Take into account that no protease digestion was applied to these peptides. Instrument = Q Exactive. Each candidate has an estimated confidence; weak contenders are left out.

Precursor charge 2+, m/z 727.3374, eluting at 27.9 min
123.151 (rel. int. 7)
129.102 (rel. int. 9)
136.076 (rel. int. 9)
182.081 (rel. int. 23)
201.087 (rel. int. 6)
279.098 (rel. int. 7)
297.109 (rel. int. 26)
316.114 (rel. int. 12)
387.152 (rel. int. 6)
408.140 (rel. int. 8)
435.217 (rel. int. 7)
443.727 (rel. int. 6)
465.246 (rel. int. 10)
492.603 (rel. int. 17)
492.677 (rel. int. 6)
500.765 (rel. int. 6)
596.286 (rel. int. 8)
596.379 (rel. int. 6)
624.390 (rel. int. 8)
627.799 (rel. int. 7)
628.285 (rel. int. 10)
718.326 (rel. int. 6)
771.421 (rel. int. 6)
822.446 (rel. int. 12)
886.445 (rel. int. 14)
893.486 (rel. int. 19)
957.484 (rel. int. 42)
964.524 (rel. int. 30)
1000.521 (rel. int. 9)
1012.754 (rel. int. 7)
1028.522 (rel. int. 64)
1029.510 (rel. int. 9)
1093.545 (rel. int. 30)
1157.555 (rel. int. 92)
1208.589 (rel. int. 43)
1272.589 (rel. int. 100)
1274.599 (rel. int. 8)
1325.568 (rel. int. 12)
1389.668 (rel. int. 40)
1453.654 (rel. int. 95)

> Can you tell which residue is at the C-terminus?
Tyrosine (Y)

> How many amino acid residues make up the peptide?
12 residues long.

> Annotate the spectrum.
136.076 is imm(Y) | 182.081 is y1+ | 201.087 is internal AE | 279.098 is y2-H2O+ | 297.109 is y2+ | 316.114 is internal AED | 387.152 is internal DAAE | 408.140 is y3-H2O+ | 435.217 is b7-NH3++ | 443.727 is b7++ | 624.390 is b5+ | 627.799 is b11-H2O++ | 628.285 is b11-NH3++ | 718.326 is parent-H2O++ | 771.421 is b6+ | 822.446 is b7-CH4SO+ | 886.445 is b7+ | 893.486 is b8-CH4SO+ | 957.484 is b8+ | 964.524 is b9-CH4SO+ | 1000.521 is a9+ | 1028.522 is b9+ | 1157.555 is b10+ | 1208.589 is b11-CH4SO+ | 1272.589 is b11+ | 1325.568 is y11+

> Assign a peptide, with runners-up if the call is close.
KPREIM(+15.99)DAAEDY
Chance of being right: 99%

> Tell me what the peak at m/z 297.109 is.
The ion observed at m/z 297.109 is y2+. It represents the last 2 residues (DY), charge 1+.